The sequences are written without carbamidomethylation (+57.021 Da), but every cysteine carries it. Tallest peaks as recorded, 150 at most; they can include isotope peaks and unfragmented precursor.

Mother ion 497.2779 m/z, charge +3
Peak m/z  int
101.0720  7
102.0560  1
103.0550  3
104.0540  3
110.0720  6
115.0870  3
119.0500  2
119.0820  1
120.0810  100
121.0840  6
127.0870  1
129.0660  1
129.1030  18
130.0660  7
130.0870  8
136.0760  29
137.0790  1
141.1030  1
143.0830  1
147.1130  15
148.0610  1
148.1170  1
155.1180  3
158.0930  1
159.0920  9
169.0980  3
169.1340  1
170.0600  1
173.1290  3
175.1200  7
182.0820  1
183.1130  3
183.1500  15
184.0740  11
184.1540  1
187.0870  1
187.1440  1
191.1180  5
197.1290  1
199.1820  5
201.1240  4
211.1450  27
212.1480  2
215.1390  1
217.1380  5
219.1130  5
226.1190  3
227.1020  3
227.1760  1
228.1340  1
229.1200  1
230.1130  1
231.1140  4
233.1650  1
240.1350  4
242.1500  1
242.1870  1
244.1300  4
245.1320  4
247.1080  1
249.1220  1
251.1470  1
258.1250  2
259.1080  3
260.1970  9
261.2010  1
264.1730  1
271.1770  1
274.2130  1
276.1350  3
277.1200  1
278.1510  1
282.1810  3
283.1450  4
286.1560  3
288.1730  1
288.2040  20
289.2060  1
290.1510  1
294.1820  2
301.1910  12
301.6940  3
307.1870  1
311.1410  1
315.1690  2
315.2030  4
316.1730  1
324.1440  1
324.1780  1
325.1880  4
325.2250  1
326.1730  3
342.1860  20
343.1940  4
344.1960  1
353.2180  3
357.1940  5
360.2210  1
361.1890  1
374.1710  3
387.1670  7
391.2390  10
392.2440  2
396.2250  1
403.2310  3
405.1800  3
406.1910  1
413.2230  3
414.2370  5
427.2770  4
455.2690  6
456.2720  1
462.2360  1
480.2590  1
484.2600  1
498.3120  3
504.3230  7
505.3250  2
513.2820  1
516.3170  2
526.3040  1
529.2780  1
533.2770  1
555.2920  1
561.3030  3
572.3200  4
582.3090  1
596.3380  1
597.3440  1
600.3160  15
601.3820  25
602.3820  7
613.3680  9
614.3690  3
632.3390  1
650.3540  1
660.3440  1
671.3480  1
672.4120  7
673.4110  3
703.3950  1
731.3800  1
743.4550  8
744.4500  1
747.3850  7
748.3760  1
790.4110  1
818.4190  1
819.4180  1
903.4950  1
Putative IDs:
1. DKVWAFAAPLMLK (99%)
Molecular formula: C72H112N16O16S; Theoretical neutral mass: 1488.8163 Da; Backbone bonds with an ion: 11 of 12; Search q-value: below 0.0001; Protein match: Proteasome activator subunit 4 (NCU05620, V5IN29); Protein's organism: Neurospora crassa; Precursor neutral mass: 1488.812 Da; Stretches of unproven order: D1-K2
Fragment ions: 104.0540 is imm(M), 115.0870 is int(AA-CO), 120.0810 is imm(F), 121.0840 is imm(F) isotope, 129.1030 is y(1)-H2O, 130.0870 is y(1)-NH3, 141.1030 is int(AP-CO), 143.0830 is int(AA), 147.1130 is y(1), 148.1170 is y(1) isotope, 159.0920 is imm(W), 169.0980 is int(AP), 183.1500 is int(PL-CO), 184.1540 is int(PL-CO) isotope, 191.1180 is int(AF-CO), 211.1450 is int(PL), 212.1480 is int(PL) isotope, 217.1380 is int(LM-CO), 219.1130 is int(AF), 226.1190 is b(2)-H2O, 227.1020 is b(2)-NH3, 240.1350 is int(AAP), 242.1870 is y(2)-H2O, 244.1300 is b(2), 245.1320 is int(LM), 258.1250 is int(WA), 260.1970 is y(2), 261.2010 is y(2) isotope, 282.1810 is int(APL), 286.1560 is int(VW), 290.1510 is int(AFA), 301.1910 is y(5)++, 301.6940 is y(5)++ isotope, 315.2030 is a(3), 325.1880 is b(3)-H2O, 326.1730 is b(3)-NH3, 342.1860 is int(PLM), 343.1940 is b(3), 344.1960 is b(3) isotope, 353.2180 is int(AAPL), 357.1940 is int(VWA), 361.1890 is int(AFAA), 391.2390 is y(3), 392.2440 is y(3) isotope, 413.2230 is int(APLM), 455.2690 is int(PLML), 456.2720 is int(PLML) isotope, 504.3230 is y(4), 505.3250 is y(4) isotope, 529.2780 is b(4), 572.3200 is a(5), 582.3090 is b(5)-H2O, 600.3160 is b(5), 601.3820 is y(5), 602.3820 is y(5) isotope, 672.4120 is y(6), 673.4110 is y(6) isotope, 743.4550 is y(7), 747.3850 is b(6), 818.4190 is b(7), 819.4180 is b(7) isotope

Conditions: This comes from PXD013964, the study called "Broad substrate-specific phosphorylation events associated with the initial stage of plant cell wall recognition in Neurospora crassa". Source species: Neurospora crassa. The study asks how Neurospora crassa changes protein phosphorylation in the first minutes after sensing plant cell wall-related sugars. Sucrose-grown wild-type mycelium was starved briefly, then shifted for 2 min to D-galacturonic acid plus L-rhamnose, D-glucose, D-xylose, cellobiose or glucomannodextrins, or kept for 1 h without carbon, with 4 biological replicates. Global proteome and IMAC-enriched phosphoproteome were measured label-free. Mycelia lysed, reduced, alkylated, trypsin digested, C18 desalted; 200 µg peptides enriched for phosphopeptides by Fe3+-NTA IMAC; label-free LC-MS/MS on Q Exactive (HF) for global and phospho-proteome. Sample conditions: strain: FGSC 2489; genotype: wild type; medium: Vogel's salts, pre-grown on 2% sucrose; treatment: D-xylose; dose: 2 mM; time: 2 minute. Enzyme: trypsin.